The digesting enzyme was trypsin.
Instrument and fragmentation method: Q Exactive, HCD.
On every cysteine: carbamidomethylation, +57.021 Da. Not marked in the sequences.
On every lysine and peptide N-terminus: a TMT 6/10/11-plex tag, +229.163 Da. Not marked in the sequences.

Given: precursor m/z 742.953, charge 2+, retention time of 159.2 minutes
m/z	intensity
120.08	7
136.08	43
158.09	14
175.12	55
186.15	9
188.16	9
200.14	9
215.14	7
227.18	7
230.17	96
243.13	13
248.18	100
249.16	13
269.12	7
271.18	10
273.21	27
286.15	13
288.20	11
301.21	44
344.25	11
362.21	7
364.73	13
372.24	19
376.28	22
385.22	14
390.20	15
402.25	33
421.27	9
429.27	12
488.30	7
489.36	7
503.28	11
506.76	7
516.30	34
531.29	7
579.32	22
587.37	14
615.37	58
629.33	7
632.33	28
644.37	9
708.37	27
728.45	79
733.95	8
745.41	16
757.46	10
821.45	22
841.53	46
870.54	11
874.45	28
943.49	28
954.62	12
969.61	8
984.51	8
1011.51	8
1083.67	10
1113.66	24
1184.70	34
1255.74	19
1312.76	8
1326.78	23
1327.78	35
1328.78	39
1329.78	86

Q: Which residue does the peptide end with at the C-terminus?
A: Arginine, symbol R.

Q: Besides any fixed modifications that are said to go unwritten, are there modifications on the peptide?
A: Modifications to report: none.

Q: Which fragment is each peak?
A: whole tag (230.17), b6 (728.45), b5 (615.37), y1 (175.12), b7 (841.53), b1 (301.21), y11 (1184.70), b4 (516.30), y3 (402.25), a1 (273.21), y10 (1113.66), b2 (372.24), y3-NH3 (385.22), y1-NH3 (158.09), a5 (587.37), LE internal (243.13), b8 (954.62), b3 (429.27), a2 (344.25), y2 (288.20), y7 (870.54), y2-NH3 (271.18), y6 (757.46), b9 (1083.67), y5 (644.37), y8 (969.61), p-H2O++ (733.95), IL internal (227.18), y4 (531.29), LE-CO internal (215.14), a4 (488.30)

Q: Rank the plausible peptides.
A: AAGSVILLENLR - almost certain, 99%

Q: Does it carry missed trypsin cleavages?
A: No site was missed.

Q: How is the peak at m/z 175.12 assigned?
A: The peak at m/z 175.12 belongs to y1, i.e. the last residue (R), charge 1+.